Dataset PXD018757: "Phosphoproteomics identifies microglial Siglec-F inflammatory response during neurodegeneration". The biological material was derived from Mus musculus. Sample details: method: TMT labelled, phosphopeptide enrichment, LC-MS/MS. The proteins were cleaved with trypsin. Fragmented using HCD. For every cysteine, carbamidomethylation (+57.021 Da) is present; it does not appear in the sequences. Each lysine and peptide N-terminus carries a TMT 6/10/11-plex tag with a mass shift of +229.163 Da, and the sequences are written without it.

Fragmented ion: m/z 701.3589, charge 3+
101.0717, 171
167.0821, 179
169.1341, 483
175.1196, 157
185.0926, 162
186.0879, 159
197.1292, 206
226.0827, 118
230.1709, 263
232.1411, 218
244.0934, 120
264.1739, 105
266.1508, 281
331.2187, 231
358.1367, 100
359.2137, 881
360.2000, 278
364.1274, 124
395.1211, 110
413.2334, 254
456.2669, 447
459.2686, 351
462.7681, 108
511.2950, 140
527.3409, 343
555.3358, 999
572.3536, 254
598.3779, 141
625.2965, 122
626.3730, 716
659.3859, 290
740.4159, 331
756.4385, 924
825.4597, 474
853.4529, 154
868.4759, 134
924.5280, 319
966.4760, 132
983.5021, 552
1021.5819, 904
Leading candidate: EPVANQDPVS(ph)PSLVQGR - very high, 99%
Elemental formula: C84[13C]4H146N24[15N]O32P
Calculated monoisotopic mass: 2101.0408 Da
Mass error: +6.7 ppm
Explained intensity: 94%
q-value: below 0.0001
From protein: Muscarinic acetylcholine receptor M2 (Chrm2, Q9ERZ4)
Residues: 223-239
Precursor neutral mass: 2101.055 Da
Residues the ladder does not order: P8-S10
Explained peaks: 175.1196 y1, 232.1411 y2, 360.2000 y3, 459.2686 y4, 572.3536 y5, 659.3859 y6, 756.4385 y7, 359.2137 b1, 456.2669 b2, 555.3358 b3, 626.3730 b4, 740.4159 b5, 868.4759 b6, 983.5021 b7, 825.4597 y8-98, 413.2334 y8-98^2+, 924.5280 y9-98, 462.7681 y9-98^2+, 1021.5819 y10-98, 511.2950 y10-98^2+, 966.4760 b7-17, 331.2187 a1, 527.3409 a3, 598.3779 a4, 167.0821 PS-18 internal, 169.1341 PV-28 internal, 185.0926 PS internal, 186.0879 AN internal, 197.1292 PV internal, 244.0934 QD internal, 358.1367 NQD internal, 364.1274 PVS(ph) internal, 625.2965 PVANQD internal, 101.0717 imm Q, 230.1709 cleaved tag